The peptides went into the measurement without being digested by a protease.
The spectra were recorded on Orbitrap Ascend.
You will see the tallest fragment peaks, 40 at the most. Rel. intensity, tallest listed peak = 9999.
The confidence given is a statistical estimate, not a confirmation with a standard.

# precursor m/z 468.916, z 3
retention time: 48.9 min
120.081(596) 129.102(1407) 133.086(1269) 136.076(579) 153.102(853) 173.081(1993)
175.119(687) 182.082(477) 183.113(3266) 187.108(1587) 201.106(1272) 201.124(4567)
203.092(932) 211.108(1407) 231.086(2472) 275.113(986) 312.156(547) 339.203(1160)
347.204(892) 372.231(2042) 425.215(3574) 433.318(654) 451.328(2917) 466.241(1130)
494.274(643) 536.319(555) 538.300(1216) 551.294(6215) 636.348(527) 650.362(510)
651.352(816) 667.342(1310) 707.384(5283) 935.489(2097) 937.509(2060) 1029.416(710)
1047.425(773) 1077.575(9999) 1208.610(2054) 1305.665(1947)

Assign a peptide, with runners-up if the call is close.
VPMPSNKDYVVR - near certain, 99%

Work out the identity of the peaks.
{"136.076": "Imm-Y", "175.119": "y1", "536.319": "y4", "651.352": "y5", "1077.575": "y9", "1208.610": "y10", "1305.665": "y11"}
Apparently also in the isolation window: EVGVGFATR, charge 2, m/z 468.25; its peaks: y3 347.204, y4 494.274, y5 551.294, y6 650.362, y7 707.384